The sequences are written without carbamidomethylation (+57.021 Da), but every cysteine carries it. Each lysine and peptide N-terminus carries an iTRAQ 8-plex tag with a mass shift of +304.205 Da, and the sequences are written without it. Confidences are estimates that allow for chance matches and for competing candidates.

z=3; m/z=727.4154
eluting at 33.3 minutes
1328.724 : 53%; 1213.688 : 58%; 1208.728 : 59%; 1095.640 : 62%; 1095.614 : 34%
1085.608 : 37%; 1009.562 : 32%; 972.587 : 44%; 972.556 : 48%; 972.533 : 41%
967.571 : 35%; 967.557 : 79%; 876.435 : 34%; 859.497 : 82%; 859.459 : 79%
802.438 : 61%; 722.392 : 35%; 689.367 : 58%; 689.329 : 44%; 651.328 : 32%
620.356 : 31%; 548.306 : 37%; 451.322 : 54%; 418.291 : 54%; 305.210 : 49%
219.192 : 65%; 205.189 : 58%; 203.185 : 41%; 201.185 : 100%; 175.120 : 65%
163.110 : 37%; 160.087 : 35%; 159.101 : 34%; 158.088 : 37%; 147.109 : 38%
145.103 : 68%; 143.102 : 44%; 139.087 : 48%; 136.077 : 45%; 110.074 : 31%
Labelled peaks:
175.120 y1
689.367 y6
802.438 y7
859.459 y8
972.556 y9
1213.688 y11
1328.724 y12
967.571 b3
1095.614 b4
548.306 b4++
1208.728 b5
Proposed peptides:
#1 KDDQILGLSGQLER (prob. 0.99)
Modified residues: only the fixed ones
Formula: C80[13C]14H162N26[15N]2O30
Calculated mass: 2179.2422 Da
Bond coverage: 8 of 13
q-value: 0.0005
Protein: TBC1 domain family member 2B (KCNQ2, A0ABI7ZAA3)
Precursor neutral mass: 2179.224 Da
Residues whose order the peaks leave open: K1-D2, S9-E13

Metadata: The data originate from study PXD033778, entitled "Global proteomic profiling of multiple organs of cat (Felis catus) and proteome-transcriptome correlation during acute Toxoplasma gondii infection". The sample was taken from Felis catus. Sample conditions: time: 7 days post-infection. Enzyme used for proteolysis: trypsin. Instrument used: TripleTOF 5600.